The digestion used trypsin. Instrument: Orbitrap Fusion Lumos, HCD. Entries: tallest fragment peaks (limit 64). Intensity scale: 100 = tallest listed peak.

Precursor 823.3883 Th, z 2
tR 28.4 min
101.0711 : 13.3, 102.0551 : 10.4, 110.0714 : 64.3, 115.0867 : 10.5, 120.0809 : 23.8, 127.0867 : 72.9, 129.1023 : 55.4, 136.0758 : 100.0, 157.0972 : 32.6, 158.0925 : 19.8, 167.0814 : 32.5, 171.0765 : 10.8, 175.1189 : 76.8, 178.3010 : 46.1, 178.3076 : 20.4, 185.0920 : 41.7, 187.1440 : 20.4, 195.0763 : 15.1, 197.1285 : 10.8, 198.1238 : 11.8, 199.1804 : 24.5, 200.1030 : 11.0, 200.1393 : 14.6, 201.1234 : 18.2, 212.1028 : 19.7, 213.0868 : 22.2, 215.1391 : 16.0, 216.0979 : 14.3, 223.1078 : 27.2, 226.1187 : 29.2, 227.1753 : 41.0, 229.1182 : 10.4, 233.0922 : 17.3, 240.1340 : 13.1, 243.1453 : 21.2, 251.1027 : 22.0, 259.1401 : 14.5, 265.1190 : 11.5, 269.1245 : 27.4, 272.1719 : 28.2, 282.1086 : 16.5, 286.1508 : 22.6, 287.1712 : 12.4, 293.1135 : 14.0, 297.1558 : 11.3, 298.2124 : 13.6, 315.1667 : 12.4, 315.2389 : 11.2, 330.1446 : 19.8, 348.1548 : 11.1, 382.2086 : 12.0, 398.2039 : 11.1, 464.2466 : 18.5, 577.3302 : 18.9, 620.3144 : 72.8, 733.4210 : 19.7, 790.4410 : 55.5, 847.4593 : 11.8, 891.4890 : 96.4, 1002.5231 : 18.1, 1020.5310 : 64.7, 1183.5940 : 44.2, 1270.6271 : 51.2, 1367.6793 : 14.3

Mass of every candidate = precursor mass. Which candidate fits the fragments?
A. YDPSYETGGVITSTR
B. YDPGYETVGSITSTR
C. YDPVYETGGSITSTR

Answer: A (YDPSYETGGVITSTR). Looking at matched b and y ions, we get 10 for A, 5 for B and 5 for C.

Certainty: 0.99
Annotated peaks:
136.0758: imm Y
891.4890: y9
175.1189: y1
1020.5310: y10
790.4410: y8
1270.6271: y12
1183.5940: y11
251.1027: a2
158.0925: y1-NH3
733.4210: y7
577.3302: y5
464.2466: y4
1002.5231: y10-H2O
259.1401: y2-NH3
1367.6793: y13
216.0979: internal TGG
315.1667: internal TGGV
348.1548: a3
102.0551: imm E